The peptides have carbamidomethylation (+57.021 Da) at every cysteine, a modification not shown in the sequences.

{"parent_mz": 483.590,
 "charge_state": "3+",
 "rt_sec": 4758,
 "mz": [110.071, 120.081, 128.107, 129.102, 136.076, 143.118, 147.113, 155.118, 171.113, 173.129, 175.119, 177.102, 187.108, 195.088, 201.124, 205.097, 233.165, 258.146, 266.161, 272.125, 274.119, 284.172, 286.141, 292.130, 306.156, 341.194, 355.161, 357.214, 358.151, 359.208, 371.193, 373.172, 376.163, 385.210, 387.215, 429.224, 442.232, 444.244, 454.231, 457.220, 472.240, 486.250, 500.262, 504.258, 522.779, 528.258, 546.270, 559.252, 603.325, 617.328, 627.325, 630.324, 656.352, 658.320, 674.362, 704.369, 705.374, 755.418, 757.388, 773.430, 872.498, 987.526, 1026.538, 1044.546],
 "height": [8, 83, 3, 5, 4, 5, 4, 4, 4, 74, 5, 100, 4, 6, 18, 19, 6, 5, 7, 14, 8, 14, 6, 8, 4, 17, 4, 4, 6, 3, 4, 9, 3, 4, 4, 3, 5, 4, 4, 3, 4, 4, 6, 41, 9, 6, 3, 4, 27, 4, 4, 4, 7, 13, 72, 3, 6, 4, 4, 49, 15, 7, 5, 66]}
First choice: GFSIGDVVAVYGHK
Probability: 99%
Mods: none
Monoisotopic mass: 1447.7460 Da
Explained intensity: 88%
Protein match: Serine/threonine-protein phosphatase (TGME49_251850, S8GAA8)
Observed mass: 1447.748 Da
Residues whose order the peaks leave open: G1-F2
Fragment ions: 110.071 imm(H); 120.081 imm(F); 129.102 y1-H2O; 136.076 imm(Y); 143.118 int(IG-CO); 147.113 y1; 171.113 int(IG); 173.129 int(SI-CO); 177.102 a2; 195.088 int(GH); 201.124 int(SI); 205.097 b2; 258.146 int(SIG); 266.161 y2-H2O; 272.125 int(GDV); 274.119 b3-H2O; 284.172 y2; 286.141 int(IGD); 292.130 b3; 341.194 y3; 358.151 int(YGH); 371.193 int(GDVV); 373.172 int(SIGD); 385.210 int(IGDV); 387.215 y7^2; 457.220 int(VYGH); 486.250 y4-H2O; 504.258 y4; 522.779 y10^2; 559.252 b6-H2O; 603.325 y5; 658.320 b7-H2O; 674.362 y6; 757.388 b8-H2O; 773.430 y7; 872.498 y8; 987.526 y9; 1026.538 y10-H2O; 1044.546 y10

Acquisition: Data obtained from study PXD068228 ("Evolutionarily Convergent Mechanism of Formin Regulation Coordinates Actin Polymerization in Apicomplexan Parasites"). Organism(s): Toxoplasma gondii ME49. Digestion protease: trypsin. Data were collected on Orbitrap Eclipse.